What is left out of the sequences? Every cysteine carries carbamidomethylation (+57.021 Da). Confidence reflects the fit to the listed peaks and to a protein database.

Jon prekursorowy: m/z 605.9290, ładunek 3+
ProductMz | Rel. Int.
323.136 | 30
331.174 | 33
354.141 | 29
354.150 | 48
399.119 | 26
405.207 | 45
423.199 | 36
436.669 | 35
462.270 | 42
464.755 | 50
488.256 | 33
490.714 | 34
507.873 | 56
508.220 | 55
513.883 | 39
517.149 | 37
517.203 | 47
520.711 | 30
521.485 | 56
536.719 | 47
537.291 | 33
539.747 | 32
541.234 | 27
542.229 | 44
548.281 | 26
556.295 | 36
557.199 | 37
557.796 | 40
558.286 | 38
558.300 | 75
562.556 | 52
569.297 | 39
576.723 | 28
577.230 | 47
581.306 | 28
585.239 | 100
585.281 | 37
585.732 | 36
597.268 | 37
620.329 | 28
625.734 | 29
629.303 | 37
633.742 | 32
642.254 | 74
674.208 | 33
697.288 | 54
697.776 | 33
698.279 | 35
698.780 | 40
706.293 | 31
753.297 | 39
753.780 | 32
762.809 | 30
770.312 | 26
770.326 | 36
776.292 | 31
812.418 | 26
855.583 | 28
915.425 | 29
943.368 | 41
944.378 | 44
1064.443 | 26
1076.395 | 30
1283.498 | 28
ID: IYQQNPEAY(+79.97)SHTER
Match confidence: 0.99
Alternatives: none
Elemental formula: C75H111N22O29P
Error: +1.5 ppm
Intensity explained: 31%
Source protein: Xylulose kinase (XYLB, O75191)
Taxon: Homo sapiens
Measured neutral mass: 1814.765 Da
Order not fixed by the main ion series: I1-Y2, S10-H11, T12-R14
Peak assignments:
585.239,y9^2+
642.254,y10^2+
697.288,b11-H2O^2+
536.719,y8^2+
405.207,b3
944.378,y7 M+1
943.368,y7
698.780,b11-NH3^2+ M+2
513.883,y12^3+
629.303,y5
436.669,y6^2+
698.279,b11-NH3^2+ M+1
697.776,b11-NH3^2+
633.742,y10-NH3^2+
706.293,b11^2+
576.723,y9-NH3^2+
1283.498,y10
770.312,y12^2+

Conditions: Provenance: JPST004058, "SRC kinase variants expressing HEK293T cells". The sample is from Homo sapiens. Sample details: strain: HEK293T; material: cell lysate; extract: TiO2 phosphopeptide enrichment. For digestion, trypsin was used.